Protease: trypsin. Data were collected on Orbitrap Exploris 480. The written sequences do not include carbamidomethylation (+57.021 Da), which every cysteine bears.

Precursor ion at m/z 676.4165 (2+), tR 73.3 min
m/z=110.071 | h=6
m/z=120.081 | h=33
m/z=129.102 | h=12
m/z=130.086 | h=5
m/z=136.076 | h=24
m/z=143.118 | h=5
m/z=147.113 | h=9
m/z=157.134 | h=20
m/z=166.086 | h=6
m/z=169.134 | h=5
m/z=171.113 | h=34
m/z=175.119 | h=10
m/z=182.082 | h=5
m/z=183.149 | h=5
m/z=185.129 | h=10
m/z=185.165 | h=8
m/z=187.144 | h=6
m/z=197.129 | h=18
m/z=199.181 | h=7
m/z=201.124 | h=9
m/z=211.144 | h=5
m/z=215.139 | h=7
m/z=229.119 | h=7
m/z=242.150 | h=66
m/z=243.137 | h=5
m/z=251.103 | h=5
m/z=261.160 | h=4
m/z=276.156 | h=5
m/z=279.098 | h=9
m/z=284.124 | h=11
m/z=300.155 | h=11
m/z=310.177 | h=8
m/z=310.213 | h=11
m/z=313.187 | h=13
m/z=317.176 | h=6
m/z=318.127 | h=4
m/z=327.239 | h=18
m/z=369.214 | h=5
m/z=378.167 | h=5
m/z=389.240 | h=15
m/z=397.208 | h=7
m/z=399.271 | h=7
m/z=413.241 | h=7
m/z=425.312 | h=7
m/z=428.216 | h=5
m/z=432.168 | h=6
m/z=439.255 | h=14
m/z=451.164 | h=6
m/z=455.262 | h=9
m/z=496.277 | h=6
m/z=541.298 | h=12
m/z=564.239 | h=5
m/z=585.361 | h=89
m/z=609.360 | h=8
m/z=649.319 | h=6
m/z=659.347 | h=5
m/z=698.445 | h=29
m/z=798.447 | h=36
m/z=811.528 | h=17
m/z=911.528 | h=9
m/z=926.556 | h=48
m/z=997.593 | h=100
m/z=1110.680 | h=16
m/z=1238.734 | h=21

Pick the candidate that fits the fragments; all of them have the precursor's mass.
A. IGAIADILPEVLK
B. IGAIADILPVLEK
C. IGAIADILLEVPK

Answer: B

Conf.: firm, 99%
Fragment ions: {"129.102": "y1-H2O", "130.086": "y1-NH3", "143.118": "a2", "147.113": "y1", "157.134": "internal AI-CO", "169.134": "internal PV-CO", "171.113": "b2", "183.149": "internal LP-CO", "185.129": "internal AI", "197.129": "internal PV", "201.124": "internal DI-CO", "211.144": "internal LP", "229.119": "internal DI", "242.150": "b3", "276.156": "y2", "300.155": "internal IAD", "310.213": "internal LPV", "313.187": "internal GAIA", "389.240": "y3", "413.241": "internal IADI", "439.255": "internal DILP", "541.298": "b6", "585.361": "y5", "698.445": "y6", "811.528": "y7", "926.556": "y8", "997.593": "y9", "1110.680": "y10", "1238.734": "y12"}